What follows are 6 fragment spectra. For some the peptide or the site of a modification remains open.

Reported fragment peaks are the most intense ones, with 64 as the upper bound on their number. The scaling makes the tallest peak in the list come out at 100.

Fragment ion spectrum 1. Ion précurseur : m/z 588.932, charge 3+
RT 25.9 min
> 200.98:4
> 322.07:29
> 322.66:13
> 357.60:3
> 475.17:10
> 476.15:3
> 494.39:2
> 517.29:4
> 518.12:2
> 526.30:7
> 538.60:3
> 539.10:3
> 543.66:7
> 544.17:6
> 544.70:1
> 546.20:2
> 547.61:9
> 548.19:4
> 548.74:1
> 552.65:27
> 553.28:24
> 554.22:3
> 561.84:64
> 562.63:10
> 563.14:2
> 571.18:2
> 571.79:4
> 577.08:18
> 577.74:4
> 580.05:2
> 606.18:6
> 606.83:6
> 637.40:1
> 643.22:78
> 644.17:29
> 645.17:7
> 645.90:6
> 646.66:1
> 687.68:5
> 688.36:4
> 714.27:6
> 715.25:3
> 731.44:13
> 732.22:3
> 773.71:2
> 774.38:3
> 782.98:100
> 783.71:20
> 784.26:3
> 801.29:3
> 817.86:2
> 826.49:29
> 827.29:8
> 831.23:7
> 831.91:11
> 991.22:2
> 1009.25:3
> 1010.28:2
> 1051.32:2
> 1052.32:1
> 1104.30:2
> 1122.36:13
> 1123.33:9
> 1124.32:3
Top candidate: LSCSYSHWSAPAPQCK [secure]
Peak identities: b2 = 200.98; y6++ = 322.07; y7++ = 357.60; y4 = 475.17; y4 isotope = 476.15; y5 = 546.20; b10-H2O++ = 552.65; b10++ = 561.84; y11++ = 606.18; y6 = 643.22; y6 isotope = 644.17; b12++ = 645.90; y12++ = 687.68; y7 = 714.27; y7 isotope = 715.25; y13++ = 731.44; y14++ = 782.98; y8 = 801.29; y15++ = 826.49; b9 = 1051.32; b9 isotope = 1052.32; b10 = 1122.36; b10 isotope = 1123.33

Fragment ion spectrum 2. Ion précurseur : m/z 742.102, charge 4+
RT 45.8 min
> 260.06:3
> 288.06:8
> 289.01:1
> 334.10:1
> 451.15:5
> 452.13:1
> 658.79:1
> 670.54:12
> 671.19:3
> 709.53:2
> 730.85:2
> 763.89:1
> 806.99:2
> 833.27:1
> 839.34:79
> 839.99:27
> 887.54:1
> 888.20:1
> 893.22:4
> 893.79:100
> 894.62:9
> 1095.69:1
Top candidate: TWYPEVPKCEWETPEGCEQVLTGKR [probable]
Peak identities: a2 = 260.06; b2 = 288.06; b3 = 451.15; b3 isotope = 452.13; y19+++ = 730.85; y22+++ = 839.34; y23+++ = 893.79

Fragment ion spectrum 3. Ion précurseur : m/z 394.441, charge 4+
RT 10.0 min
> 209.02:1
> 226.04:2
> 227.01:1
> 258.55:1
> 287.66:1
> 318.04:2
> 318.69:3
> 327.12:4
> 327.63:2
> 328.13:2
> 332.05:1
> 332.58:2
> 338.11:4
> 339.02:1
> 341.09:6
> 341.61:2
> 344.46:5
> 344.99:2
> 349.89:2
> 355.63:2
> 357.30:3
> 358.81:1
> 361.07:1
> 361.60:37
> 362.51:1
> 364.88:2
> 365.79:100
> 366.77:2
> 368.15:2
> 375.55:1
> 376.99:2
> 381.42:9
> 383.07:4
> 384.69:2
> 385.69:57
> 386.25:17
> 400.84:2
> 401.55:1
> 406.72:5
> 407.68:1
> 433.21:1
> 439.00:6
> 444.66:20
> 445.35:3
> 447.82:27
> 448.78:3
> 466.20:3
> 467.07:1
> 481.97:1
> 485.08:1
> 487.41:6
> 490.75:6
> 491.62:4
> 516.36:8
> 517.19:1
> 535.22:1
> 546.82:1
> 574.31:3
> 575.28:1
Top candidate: DKNWHDKGQQYR [secure]
Peak identities: y2 = 338.11; y10+++ = 444.66; y7++ = 447.82; y3 = 466.20; y3 isotope = 467.07

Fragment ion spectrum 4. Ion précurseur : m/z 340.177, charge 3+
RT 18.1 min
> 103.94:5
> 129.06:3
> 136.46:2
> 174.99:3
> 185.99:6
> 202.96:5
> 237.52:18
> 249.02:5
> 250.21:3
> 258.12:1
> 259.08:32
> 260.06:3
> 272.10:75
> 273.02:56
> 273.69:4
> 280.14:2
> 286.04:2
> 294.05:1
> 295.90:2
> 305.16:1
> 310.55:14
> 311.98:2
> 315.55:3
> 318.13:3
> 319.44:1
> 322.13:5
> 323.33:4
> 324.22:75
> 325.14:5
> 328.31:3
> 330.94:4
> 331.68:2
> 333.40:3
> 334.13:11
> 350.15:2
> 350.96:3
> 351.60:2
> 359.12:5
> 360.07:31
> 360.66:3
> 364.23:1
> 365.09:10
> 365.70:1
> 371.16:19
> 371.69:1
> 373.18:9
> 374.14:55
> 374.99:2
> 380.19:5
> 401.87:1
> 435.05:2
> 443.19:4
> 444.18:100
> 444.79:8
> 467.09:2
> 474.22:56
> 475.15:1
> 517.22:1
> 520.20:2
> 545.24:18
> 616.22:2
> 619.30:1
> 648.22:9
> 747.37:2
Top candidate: MKDGLCVPR [secure]
Peak identities: y1 = 174.99; y4++ = 237.52; y2 = 272.10; parent-H2O+++ = 334.13; b7-H2O++ = 365.09; y3 = 371.16; b7++ = 374.14; y7++ = 380.19; y8++ = 444.18; y4 = 474.22; y4 isotope = 475.15; b5 = 545.24; b6 = 648.22

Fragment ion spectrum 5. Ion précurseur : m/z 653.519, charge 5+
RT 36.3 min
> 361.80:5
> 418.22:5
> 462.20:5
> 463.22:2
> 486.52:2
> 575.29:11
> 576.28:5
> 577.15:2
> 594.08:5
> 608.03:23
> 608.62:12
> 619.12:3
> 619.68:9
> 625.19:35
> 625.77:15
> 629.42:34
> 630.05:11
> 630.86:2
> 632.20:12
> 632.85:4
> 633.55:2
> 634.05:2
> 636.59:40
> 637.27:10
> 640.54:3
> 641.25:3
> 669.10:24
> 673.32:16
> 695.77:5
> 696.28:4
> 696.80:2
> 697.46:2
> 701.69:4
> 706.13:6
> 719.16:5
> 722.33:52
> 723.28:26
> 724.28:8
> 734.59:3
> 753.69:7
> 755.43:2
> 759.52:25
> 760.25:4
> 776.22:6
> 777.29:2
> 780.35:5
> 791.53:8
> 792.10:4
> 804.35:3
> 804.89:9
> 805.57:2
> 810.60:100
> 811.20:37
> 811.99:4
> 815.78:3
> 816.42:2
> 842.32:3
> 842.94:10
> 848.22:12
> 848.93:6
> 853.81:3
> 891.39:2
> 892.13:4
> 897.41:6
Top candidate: VLVDHFGYTKDDKHEQDMVNGIM(ox)LSVEK [uncertain]; or VLVDHFGYTKDDKHEQDM(ox)VNGIMLSVEK [outside chance]
The doubt is over which residue is modified.
Peak identities, taking the likeliest candidate: y4 = 462.20; y4 isotope = 463.22; y5 = 575.29; y5 isotope = 576.28; y6 = 722.33; y6 isotope = 723.28; y14++ = 804.89; b21+++ = 810.60; b22+++ = 848.22

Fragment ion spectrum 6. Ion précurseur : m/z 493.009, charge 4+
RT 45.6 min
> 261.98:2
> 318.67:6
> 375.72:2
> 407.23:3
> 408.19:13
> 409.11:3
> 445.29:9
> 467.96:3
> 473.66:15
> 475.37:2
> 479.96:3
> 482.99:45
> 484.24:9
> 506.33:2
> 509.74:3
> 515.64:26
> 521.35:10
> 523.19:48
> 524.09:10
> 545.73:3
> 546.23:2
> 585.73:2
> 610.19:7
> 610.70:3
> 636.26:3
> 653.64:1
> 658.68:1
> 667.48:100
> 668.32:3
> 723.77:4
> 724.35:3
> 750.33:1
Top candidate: no reliable match

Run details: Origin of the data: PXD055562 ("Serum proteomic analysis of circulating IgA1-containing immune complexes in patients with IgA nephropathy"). organism=Homo sapiens. The peptides result from digestion with trypsin. Acquisition was done on LTQ Orbitrap Velos. Fragment tolerance: 0.5 m/z.